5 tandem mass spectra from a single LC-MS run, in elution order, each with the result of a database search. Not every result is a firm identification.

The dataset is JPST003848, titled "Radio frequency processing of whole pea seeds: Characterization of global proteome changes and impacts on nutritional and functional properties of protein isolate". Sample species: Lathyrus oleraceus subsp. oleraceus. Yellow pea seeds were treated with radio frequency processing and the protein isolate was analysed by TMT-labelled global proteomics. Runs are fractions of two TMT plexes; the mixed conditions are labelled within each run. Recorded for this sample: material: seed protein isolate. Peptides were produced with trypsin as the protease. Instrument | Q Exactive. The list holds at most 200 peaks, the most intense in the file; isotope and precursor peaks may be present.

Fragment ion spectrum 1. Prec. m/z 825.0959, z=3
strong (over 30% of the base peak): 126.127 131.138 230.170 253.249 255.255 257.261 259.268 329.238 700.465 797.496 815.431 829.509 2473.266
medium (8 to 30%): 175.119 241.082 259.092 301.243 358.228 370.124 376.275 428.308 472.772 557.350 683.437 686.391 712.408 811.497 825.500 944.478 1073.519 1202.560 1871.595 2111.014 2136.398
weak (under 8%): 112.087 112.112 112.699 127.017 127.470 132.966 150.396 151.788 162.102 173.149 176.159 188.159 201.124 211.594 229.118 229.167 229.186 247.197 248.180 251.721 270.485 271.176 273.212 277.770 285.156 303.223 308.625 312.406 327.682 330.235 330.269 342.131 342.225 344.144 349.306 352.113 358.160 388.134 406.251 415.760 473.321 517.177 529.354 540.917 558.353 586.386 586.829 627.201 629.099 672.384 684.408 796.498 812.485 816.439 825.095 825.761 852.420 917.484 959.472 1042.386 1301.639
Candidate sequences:
1) (tmt)-VVEEEEEEVVEDEPGK(tmt)R(me) (40%)
Neutral mass: 2472.266 Da
Fragment ions: 126.127 (reporter), 131.138 (reporter), 230.170 (intact tag), 301.243 (a1), 329.238 (b1), 342.131 (internal-DEP), 342.225 (y4-NH3++), 344.144 (internal-VED), 358.160 (internal-VEE), 370.124 (internal-EEE-H2O), 388.134 (internal-EEE), 406.251 (y5-H2O++), 428.308 (b2), 472.772 (y6++), 517.177 (internal-EEEE), 529.354 (a3), 557.350 (b3), 558.353 (b3 iso1), 586.386 (y3-NH3), 586.829 (y8++), 683.437 (y4-NH3), 686.391 (b4), 700.465 (y4), 811.497 (y5-H2O), 812.485 (y5-NH3), 815.431 (b5), 816.439 (b5 iso1), 825.095 (parent+++), 829.509 (y5), 944.478 (b6), 1073.519 (b7), 1202.560 (b8), 1301.639 (b9), 2473.266 (parent)

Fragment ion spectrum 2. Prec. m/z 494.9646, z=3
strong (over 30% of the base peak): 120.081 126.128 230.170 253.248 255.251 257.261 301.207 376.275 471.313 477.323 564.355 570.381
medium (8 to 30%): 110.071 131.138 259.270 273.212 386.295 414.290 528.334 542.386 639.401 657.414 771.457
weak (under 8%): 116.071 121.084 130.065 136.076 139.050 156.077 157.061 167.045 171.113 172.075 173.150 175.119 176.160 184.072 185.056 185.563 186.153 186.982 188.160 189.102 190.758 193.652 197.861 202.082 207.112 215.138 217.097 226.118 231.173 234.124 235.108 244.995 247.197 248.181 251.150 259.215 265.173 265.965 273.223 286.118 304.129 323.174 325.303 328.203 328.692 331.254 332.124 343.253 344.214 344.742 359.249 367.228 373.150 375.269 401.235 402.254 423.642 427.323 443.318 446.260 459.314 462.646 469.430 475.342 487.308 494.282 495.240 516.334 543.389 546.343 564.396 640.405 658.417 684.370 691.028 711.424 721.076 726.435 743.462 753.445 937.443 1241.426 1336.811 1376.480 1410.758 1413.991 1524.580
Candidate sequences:
1) (tmt)-AIGVSNFSTK(tmt) via the M+1 peak (99%)
Monoisotopic mass: 1480.8655 Da
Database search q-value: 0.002
Neutral mass: 1481.872 Da (M+1 peak)
Fragment ions: 120.081 (imm(F)), 121.084 (imm(F) iso1), 126.128 (reporter), 131.138 (reporter), 171.113 (internal-IG), 184.072 (internal-SN-H2O), 202.082 (internal-SN), 207.112 (internal-FS-CO), 217.097 (internal-FS-H2O), 230.170 (intact tag), 231.173 (intact tag iso1), 235.108 (internal-FS), 273.212 (a1), 301.207 (b1), 359.249 (y1-NH3), 376.275 (y1), 386.295 (a2), 414.290 (b2), 443.318 (a3), 459.314 (y2-H2O), 471.313 (b3), 477.323 (y2), 542.386 (a4), 543.389 (a4 iso1), 546.343 (y3-H2O), 564.355 (y3), 570.381 (b4), 639.401 (b5-H2O), 640.405 (b5-H2O iso1), 657.414 (b5), 658.417 (b5 iso1), 711.424 (y4), 743.462 (a6), 753.445 (b6-H2O), 771.457 (b6)

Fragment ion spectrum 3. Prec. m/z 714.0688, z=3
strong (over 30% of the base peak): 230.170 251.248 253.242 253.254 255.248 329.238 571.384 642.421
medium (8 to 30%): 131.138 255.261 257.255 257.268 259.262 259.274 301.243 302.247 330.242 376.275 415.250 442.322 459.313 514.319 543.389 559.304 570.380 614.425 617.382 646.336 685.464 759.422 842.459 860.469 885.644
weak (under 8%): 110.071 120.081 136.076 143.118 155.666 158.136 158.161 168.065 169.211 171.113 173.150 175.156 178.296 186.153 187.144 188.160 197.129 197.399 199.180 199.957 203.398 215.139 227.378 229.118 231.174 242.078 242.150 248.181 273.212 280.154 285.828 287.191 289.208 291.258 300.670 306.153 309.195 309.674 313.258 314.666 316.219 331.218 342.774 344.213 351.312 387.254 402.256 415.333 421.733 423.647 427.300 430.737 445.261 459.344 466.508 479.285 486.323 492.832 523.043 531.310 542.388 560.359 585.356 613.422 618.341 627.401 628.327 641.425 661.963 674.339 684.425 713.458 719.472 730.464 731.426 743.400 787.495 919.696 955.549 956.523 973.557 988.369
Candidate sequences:
1) (tmt)-TNNSLTIIDSGIGM(ox)TK(tmt) via the M+1 peak (99%)
Monoisotopic mass: 2138.1659 Da
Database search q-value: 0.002
Neutral mass: 2139.185 Da (M+1 peak)
Fragment ions: 131.138 (reporter), 230.170 (intact tag), 231.174 (intact tag iso1), 331.218 (b1), 376.275 (y1), 445.261 (b2), 459.313 (y2-H2O), 531.310 (a3), 559.304 (b3), 560.359 (y3-CH4SO), 617.382 (y4-CH4SO), 618.341 (a4), 628.327 (b4-H2O), 646.336 (b4), 730.464 (y5-CH4SO), 731.426 (a5), 759.422 (b5), 842.459 (b6-H2O), 860.469 (b6), 955.549 (b7-H2O), 956.523 (b7-NH3), 973.557 (b7)

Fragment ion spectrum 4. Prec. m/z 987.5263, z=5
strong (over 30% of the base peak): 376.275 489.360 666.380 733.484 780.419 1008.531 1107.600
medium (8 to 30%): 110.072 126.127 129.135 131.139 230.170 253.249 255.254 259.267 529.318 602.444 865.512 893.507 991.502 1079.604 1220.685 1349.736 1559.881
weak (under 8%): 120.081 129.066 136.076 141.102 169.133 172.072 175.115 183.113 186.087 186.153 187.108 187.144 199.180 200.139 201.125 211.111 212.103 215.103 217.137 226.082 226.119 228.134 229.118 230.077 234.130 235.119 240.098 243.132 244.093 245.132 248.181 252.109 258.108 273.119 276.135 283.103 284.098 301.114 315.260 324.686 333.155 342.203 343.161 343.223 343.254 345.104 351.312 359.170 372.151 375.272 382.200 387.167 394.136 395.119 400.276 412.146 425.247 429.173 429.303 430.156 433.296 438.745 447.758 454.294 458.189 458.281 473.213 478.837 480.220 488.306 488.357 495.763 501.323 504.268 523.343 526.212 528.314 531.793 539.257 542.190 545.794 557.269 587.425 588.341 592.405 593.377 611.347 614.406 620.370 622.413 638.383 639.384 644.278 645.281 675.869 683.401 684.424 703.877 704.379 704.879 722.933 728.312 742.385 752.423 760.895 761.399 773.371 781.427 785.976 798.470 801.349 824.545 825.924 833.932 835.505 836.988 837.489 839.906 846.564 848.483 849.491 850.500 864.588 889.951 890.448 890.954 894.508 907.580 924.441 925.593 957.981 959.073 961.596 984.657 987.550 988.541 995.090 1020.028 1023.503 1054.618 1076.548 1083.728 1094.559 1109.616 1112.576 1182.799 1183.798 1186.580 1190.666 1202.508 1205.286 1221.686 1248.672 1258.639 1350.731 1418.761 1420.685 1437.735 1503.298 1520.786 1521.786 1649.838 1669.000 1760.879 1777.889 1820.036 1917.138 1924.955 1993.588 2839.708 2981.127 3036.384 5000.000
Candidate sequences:
1) LGEHNIDVLEGNEQFINAAK(tmt)IITHPNFNGNTLDNDIMLIK(tmt) (60%)
Neutral mass: 4932.595 Da
Fragment ions: 110.072 (imm(H)), 120.081 (imm(F)), 126.127 (reporter), 129.135 (reporter), 131.139 (reporter), 230.170 (intact tag), 273.119 (internal-GNT), 276.135 (b5++), 283.103 (internal-EGN-H2O), 301.114 (internal-EGN), 342.203 (internal-VLE), 343.161 (internal-NID), 345.104 (internal-DND), 359.170 (internal-PNF), 372.151 (internal-NEQ), 376.275 (y1), 429.173 (internal-GNEQ), 430.156 (internal-EGNE), 458.189 (internal-LDND), 473.213 (internal-PNFN), 480.220 (internal-HNID), 489.360 (y2), 529.318 (y7-H2O++), 602.444 (y3), 644.278 (internal-PNFNGN), 645.281 (internal-PNFNGN iso1), 733.484 (y4), 846.564 (y5), 961.596 (y6), 1190.666 (y8)

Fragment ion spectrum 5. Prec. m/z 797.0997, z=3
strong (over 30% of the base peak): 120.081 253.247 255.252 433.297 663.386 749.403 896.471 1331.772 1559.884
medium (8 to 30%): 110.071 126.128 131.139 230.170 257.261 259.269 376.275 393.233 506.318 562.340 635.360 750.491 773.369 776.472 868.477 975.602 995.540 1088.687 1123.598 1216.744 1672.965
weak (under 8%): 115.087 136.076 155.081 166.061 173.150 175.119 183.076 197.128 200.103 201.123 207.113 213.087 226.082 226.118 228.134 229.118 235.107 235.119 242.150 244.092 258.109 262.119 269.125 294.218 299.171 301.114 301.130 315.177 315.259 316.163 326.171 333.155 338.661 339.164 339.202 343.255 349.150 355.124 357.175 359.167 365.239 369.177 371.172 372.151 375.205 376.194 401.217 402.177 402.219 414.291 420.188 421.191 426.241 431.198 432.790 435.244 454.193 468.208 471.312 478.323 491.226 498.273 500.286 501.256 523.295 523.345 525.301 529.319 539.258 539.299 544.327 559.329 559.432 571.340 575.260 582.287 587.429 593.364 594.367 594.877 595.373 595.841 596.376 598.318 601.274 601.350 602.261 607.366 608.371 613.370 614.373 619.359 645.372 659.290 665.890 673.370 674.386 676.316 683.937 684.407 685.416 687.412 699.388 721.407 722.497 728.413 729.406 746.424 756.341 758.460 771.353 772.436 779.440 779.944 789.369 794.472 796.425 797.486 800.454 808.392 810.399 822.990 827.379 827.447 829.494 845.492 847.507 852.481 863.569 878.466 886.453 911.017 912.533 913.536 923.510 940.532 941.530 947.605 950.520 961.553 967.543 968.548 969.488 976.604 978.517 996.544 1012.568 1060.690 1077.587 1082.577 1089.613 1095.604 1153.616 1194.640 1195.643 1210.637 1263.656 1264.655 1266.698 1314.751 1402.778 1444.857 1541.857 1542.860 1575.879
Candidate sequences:
1) (tmt)-YLENFVQASFNALTEGK(tmt) (99%)
Monoisotopic mass: 2388.2731 Da
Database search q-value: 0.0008
Neutral mass: 2388.277 Da
Fragment ions: 120.081 (imm(F)), 126.128 (reporter), 131.139 (reporter), 136.076 (imm(Y)), 230.170 (intact tag), 299.171 (internal-VQA), 333.155 (internal-FNA), 339.164 (internal-LEN-H2O), 349.150 (internal-SFN), 357.175 (internal-LEN), 365.239 (a1), 375.205 (internal-FVQ), 376.275 (y1), 393.233 (b1), 420.188 (internal-ASFN), 421.191 (internal-ASFN iso1), 433.297 (y2), 478.323 (a2), 506.318 (b2), 544.327 (y3-H2O), 562.340 (y3), 607.366 (a3), 608.371 (a3 iso1), 635.360 (b3), 645.372 (y4-H2O), 663.386 (y4), 721.407 (a4), 749.403 (b4), 758.460 (y5-H2O), 776.472 (y5), 829.494 (y6-H2O), 847.507 (y6), 868.477 (a5), 878.466 (b5-H2O), 896.471 (b5), 961.553 (y7), 967.543 (a6), 968.548 (a6 iso1), 978.517 (b6-NH3), 995.540 (b6), 996.544 (b6 iso1), 1095.604 (a7), 1123.598 (b7), 1194.640 (b8), 1195.643 (b8 iso1), 1263.656 (b9-H2O), 1264.655 (b9-H2O iso1), 1266.698 (y10)